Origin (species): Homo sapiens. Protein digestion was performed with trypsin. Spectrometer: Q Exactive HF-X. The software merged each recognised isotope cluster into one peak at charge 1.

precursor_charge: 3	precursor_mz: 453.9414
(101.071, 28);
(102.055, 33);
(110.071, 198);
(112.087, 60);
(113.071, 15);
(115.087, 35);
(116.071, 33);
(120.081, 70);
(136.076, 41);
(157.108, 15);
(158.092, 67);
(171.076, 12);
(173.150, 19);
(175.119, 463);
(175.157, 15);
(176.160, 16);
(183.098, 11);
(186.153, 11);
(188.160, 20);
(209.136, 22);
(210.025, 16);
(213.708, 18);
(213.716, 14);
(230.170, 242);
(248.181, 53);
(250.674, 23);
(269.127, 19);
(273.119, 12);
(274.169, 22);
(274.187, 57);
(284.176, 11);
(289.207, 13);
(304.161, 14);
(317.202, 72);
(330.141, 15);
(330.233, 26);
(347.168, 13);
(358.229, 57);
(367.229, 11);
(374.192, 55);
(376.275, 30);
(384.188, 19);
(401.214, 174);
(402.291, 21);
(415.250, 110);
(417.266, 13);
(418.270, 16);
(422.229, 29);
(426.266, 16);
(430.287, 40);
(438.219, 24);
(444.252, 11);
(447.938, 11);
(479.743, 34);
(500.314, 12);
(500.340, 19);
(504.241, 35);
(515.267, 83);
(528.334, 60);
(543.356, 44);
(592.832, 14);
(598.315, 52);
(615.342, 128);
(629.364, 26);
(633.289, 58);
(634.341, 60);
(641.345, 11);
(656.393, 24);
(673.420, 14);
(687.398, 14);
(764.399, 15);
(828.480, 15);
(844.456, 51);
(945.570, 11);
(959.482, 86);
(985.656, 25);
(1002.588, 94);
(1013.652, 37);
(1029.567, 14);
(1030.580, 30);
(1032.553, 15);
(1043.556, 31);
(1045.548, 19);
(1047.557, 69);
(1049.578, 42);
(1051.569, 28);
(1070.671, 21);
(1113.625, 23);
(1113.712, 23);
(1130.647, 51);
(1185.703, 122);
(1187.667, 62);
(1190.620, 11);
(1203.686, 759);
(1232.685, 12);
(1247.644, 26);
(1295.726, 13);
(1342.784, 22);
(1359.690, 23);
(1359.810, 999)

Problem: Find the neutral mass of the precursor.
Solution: The neutral mass is 1358.802 Da, from (m/z − 1.00728) × 3.

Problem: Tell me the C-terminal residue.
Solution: R, that is, arginine.

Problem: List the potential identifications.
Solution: [+229.1629]-QGIQK[+229.1629]GDR, very high, 99%

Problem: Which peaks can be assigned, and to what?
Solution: 1359.810 precursor | 175.119 y1 | 230.170 whole tag | 1185.703 b7 | 415.250 b2 | 1002.588 y7 | 158.092 y1-NH3 | 528.334 b3 | 112.087 immonium R-NH3 | 358.229 b1 | 1013.652 b5 | 101.071 immonium Q | 330.233 a1 | 985.656 a5 | 656.393 b4 | 1070.671 b6 | 500.340 a3 | 330.141 y3-NH3 | 157.108 y1-H2O | 687.398 y4-NH3 | 347.168 y3 | 273.119 y2-NH3 | 945.570 y6 | 447.938 precursor-H2O(3+)

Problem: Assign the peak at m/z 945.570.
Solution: Peak at m/z 945.570, assigned y6: the last 6 residues (IQKGDR), charge 1+.

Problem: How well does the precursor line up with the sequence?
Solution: The m/z should be 453.9418 in theory, so the error is -0.9 ppm.

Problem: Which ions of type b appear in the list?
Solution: b1, b2, b3, b4, b5, b6 and b7.

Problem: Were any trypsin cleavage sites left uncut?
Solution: Yes, 1: after K5.